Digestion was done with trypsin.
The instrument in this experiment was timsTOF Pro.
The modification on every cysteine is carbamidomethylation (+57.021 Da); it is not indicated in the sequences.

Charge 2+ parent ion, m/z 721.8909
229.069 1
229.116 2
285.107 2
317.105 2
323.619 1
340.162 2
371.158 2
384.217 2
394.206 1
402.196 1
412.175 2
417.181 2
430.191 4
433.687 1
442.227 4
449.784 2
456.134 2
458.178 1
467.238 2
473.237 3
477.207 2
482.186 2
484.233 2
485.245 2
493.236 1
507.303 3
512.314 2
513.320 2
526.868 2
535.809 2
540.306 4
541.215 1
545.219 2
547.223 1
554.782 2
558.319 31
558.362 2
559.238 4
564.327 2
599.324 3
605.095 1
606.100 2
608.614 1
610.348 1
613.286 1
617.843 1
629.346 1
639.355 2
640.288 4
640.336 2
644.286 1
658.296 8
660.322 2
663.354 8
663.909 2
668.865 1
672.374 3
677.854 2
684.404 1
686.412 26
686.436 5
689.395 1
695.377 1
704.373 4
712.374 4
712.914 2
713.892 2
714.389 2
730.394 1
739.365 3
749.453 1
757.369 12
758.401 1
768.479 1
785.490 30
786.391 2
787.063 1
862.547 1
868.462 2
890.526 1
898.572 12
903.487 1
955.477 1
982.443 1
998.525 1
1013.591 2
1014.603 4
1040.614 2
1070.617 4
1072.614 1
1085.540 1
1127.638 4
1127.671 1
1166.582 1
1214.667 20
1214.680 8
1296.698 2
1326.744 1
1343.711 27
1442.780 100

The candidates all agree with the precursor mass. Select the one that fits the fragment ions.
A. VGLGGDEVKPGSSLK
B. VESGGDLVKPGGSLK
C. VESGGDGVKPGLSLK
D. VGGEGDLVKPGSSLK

(B)

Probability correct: 0.99
What each peak is:
229.116: b2
317.105: int SGGD
402.196: a5
412.175: b5-H2O
430.191: b5
449.784: y9²⁺
507.303: y10²⁺
535.809: y11²⁺
540.306: y6-H2O
545.219: b6
558.319: y6
564.327: y12²⁺
599.324: y13-NH3²⁺
640.288: b7-H2O
640.336: b14-NH3²⁺
658.296: b7
663.354: y14-H2O²⁺
672.374: y14²⁺
686.412: y7
739.365: b8-H2O
757.369: b8
785.490: y8
898.572: y9
1013.591: y10
1070.617: y11
1127.638: y12
1166.582: b13-NH3
1214.680: y13
1296.698: b14
1343.711: y14
1442.780: parent